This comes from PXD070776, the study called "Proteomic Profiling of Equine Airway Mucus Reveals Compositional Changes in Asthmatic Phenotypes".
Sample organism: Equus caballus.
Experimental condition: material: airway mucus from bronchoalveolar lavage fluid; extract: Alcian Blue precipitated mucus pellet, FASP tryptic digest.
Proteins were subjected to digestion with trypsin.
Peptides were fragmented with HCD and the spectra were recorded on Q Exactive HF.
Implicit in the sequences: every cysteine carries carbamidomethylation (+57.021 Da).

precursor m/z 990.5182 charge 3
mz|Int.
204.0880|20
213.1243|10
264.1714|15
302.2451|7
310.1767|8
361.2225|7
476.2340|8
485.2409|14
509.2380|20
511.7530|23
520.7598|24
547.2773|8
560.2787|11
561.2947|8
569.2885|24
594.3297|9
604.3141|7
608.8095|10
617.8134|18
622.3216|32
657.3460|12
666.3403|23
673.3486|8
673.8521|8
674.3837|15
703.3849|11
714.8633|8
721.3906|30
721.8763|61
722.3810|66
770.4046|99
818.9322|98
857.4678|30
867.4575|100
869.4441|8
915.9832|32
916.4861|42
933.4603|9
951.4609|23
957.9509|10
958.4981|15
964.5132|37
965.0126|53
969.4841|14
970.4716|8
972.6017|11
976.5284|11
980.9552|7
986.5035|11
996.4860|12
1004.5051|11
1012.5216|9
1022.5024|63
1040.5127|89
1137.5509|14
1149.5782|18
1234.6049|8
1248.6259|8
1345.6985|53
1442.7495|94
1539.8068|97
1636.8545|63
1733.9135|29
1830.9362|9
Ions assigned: 857.4678 (y7+); 986.5035 (y8+ +E); 1149.5782 (y9+ +Y); 1248.6259 (y10+ +V); 1345.6985 (y11+ +P); 673.3486 (y11++); 1442.7495 (y12+ +P); 721.8763 (y12++); 1539.8068 (y13+ +P); 770.4046 (y13++); 1636.8545 (y14+ +P); 818.9322 (y14++); 1733.9135 (y15+ +P); 867.4575 (y15++); 915.9832 (y16++ +P); 964.5132 (y17++ +P); 509.2380 (b4+); 622.3216 (b5+ +L); 721.3906 (b6+ +V); 969.4841 (b8+ +M[Oxidation]T); 485.2409 (b8++); 1040.5127 (b9+ +A); 520.7598 (b9++); 1137.5509 (b10+ +P); 569.2885 (b10++); 1234.6049 (b11+ +P); 617.8134 (b11++); 666.3403 (b12++ +P); 714.8633 (b13++ +P); 604.3141 (b5-H2O+); 703.3849 (b6-H2O+); 951.4609 (b8-H2O+); 476.2340 (b8-H2O++); 1022.5024 (b9-H2O+); 511.7530 (b9-H2O++); 560.2787 (b10-H2O++); 608.8095 (b11-H2O++); 594.3297 (a5+); 1012.5216 (a9+); 673.8521 (y11++ 13C); 722.3810 (y12++ 13C); 916.4861 (y16++ 13C); 965.0126 (y17++ 13C)
Possible sequences: {"EELHLVM[Oxidation]TAPPPPPPPVYEPVSYHVR selected as M+2": "99%"}
PTMs: oxidation on M7
Chemical formula: C138H207N33O38S
Protein: Ezrin (EZR, F7BPT4)
Location: 539-564
Order not shown by the fragments: E1-H4, M7-T8, P20-R26